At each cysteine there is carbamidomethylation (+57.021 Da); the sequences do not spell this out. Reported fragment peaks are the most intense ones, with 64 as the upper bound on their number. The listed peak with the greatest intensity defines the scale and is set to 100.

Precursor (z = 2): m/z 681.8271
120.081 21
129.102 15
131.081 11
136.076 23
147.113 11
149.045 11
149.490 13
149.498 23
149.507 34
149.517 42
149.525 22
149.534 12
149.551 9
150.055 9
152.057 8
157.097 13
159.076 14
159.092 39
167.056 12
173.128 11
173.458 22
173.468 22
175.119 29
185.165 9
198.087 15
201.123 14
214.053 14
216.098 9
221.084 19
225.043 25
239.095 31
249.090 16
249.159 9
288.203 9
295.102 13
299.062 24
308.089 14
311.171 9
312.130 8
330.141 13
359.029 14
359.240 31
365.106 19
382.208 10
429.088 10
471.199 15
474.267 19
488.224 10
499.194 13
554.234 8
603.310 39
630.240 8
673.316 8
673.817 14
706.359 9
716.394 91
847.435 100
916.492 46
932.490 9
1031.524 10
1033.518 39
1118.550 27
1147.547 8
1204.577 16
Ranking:
#1 GTGNWMLEDAIR, 0.99
Modified residues: none; Chemical formula: C58H91N17O19S; Share of listed intensity explained: 42%; Bond coverage: 10 of 11; Precursor neutral mass: 1361.640 Da; Stretches of unproven order: G1-T2
Fragment assignments: a2 at 131.081, b2 at 159.076, W immonium at 159.092, y1 at 175.119, b3-H2O at 198.087, b3 at 216.098, y2 at 288.203, b4-H2O at 312.130, b4 at 330.141, y3 at 359.240, y4 at 474.267, b5-NH3 at 499.194, y5 at 603.310, b6-NH3 at 630.240, precursor-NH3^2 at 673.316, y6 at 716.394, y7 at 847.435, y8 at 1033.518, y9 at 1147.547, y10 at 1204.577

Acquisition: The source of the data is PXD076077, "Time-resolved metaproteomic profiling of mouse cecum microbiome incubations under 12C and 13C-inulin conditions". Peptides were generated by digestion with trypsin. Instrument and fragmentation method: Orbitrap Fusion, HCD.